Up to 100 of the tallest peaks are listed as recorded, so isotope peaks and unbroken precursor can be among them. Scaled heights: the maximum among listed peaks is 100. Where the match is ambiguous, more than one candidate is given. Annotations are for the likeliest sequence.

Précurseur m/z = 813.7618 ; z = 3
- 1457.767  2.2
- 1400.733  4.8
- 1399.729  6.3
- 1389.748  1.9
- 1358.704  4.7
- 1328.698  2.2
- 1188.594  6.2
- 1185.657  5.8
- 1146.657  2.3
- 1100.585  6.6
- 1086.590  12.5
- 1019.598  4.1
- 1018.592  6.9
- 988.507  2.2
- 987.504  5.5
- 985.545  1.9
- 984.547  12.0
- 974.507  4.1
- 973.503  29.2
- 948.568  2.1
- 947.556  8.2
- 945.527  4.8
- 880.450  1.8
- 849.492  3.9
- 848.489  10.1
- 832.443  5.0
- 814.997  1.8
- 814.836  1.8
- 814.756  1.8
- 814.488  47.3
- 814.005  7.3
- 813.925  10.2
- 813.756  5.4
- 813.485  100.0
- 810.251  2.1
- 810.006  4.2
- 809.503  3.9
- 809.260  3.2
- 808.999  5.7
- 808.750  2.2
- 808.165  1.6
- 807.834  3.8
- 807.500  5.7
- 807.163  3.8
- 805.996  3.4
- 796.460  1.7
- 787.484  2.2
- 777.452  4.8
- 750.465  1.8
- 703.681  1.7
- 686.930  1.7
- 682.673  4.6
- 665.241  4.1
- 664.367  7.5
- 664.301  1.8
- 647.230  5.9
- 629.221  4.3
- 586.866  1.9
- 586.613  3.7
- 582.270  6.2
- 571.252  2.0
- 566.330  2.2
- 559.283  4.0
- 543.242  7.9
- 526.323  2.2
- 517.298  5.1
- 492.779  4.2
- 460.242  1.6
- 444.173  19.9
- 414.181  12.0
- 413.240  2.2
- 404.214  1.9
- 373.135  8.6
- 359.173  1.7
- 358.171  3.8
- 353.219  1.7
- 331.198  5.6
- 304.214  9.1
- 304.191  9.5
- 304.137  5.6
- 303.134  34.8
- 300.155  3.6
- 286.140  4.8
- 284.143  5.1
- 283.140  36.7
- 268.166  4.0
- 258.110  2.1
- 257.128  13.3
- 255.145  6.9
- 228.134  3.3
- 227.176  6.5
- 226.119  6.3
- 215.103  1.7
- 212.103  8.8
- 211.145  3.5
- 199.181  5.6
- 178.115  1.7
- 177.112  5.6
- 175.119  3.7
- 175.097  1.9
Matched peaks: 404.214 is y3; 517.298 is y4; 664.367 is y5; 777.452 is y6; 848.489 is y7; 947.556 is y8; 1018.592 is y9; 1146.657 is y10; 1389.748 is y12; 212.103 is b3; 283.140 is b4; 414.181 is b5; 582.270 is b7; 255.145 is a4; 268.166 is internal PAV; 566.330 is internal PAVLNA; 284.143 is b4 iso1; 849.492 is y7 iso1; 1019.598 is y9 iso1
Call: (+26)-AGGAMPAVLNAANEQAVALFLQEK, high
Mass error: +0.3 ppm | Cleavages seen: 13 of 23 | From protein: 1-deoxy-D-xylulose 5-phosphate reductoisomerase (dxr, Q55663) | Location: 319-342 | Organism: Synechocystis sp. | Measured neutral mass: 2438.264 Da | Stretches of unproven order: A1-G3, P6-A7, V8-A12, N13-E14, Q22-K24

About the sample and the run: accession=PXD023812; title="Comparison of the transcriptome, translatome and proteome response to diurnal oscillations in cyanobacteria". Origin (species): Synechocystis sp. PCC 6803 substr. GT-I. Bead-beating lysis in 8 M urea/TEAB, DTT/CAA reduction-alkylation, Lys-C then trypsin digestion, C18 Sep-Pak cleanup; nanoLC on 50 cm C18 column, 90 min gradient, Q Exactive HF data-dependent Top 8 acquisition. Sample conditions: strain: PCC 6803 substrain GT-I; material: cells; medium: BG-11; setting: turbidostat photobioreactor, artificial day-night light regime, 7% CO2. The sample was digested using trypsin. The fragmentation method was HCD, and the measurements were made on Q Exactive HF.